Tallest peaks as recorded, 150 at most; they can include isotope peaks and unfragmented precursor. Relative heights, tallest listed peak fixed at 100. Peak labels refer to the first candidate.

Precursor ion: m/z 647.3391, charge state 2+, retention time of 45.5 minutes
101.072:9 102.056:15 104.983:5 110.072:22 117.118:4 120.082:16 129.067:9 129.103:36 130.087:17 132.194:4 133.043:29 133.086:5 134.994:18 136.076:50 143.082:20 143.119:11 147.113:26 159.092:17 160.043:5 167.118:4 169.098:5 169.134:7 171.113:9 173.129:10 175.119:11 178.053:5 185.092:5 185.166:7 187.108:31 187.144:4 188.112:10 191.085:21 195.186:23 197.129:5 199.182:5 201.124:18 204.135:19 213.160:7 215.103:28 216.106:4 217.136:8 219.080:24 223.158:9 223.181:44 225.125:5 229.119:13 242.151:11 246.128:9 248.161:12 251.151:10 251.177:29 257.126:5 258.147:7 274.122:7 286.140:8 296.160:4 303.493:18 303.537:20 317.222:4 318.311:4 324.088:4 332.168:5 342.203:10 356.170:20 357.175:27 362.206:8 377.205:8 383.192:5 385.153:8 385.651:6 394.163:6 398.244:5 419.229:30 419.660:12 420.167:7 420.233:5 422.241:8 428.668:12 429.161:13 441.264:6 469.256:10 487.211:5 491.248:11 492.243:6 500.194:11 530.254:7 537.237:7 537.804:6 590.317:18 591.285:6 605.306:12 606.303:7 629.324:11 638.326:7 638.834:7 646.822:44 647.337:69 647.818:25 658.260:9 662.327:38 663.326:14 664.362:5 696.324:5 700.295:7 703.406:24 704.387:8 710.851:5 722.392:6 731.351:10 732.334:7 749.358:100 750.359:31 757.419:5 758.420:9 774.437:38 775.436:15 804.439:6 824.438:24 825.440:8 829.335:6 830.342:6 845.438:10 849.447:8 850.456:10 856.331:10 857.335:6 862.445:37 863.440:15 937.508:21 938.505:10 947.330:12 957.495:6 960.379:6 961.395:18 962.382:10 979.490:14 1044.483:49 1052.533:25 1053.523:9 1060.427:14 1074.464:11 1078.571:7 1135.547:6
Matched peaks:
147.113	y1
377.205	y3
491.248	y4
590.317	y5
703.406	y6
774.437	y7
937.508	y8
469.256	y8^2+
1052.533	y9
129.067	b2
242.151	b3
357.175	b4
591.285	b6
129.103	y1-H2O
130.087	y1-NH3
258.147	y2-H2O
757.419	y7-NH3
101.072	a2
638.326	parent-H2O^2+
647.337	parent^2+
286.140	internal GLD
398.244	internal AIVN
102.056	E immonium
136.076	Y immonium
638.834	parent-H2O^2+ isotope
775.436	y7 isotope
938.505	y8 isotope
First choice: AGLDYAIVNTEK, probability 99%
Mods: none; Chemical formula: C57H92N14O20; Share of listed intensity explained: 25%; Bonds covered: 9 of 11; Observed mass: 1292.664 Da; Order not fixed by the main ion series: A1-G2, T10-E11

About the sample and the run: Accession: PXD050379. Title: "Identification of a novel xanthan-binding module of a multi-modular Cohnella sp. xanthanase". Source organism: Cohnella sp. Conditions of this sample: strain: 56 VKM B-36720; genome: JAZDQE000000000; material: culture supernatant (secretome); extract: in-gel tryptic digest. The proteins were cleaved with trypsin. Acquisition: HCD on Q Exactive HF.